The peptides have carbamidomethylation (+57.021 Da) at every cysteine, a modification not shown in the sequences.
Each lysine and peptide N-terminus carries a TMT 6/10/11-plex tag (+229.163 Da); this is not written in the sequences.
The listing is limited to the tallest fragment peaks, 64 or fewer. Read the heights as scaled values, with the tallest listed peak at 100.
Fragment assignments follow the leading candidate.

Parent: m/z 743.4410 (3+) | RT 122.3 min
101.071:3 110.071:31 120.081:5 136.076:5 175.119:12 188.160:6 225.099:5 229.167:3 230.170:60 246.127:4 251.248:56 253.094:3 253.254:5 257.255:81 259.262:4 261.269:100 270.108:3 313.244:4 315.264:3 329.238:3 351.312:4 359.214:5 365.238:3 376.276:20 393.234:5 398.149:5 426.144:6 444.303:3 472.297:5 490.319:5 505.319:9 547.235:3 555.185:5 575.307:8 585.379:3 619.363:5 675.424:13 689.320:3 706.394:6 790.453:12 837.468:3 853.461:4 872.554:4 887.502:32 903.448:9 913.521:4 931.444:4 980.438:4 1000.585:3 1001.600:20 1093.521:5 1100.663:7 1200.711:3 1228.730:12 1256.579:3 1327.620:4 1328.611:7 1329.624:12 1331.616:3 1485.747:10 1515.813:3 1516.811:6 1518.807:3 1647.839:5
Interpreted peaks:
y1+	376.276
y2+	505.319
y4+	675.424
y5+	790.453
y6+	887.502
y7+	1000.585
b4+	872.554
b5+	1001.600
b6+	1100.663
b7+	1228.730
Imm-Q	101.071
cleaved tag	230.170
Top hit: GKVEEVQLPDGIEK
Estimated confidence: 99%
Protein match: type I protein arginine methyltransferase (MGAL_10B094014, A0A8B6E7Z6)
Protein positions: 127-140
Protein's organism: Mytilus galloprovincialis
Looks chimeric with: YLAEFATGNDR (2+, m/z 743.38): y1+ 175.119, b4+ 706.394, b5+ 853.461, y9+ 980.438, y10+ 1093.521

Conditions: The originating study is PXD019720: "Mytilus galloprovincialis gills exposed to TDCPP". The sample originates from Mytilus galloprovincialis. Recorded for this sample: run type: fraction series; material: gills; mixed conditions: control, solvent control (acetone) and TDCPP 10 µg/L at 7 and 28 days; extract: high pH reversed-phase peptide fraction; fraction: fraction 4. The protease used was trypsin. Run on LTQ Orbitrap Elite.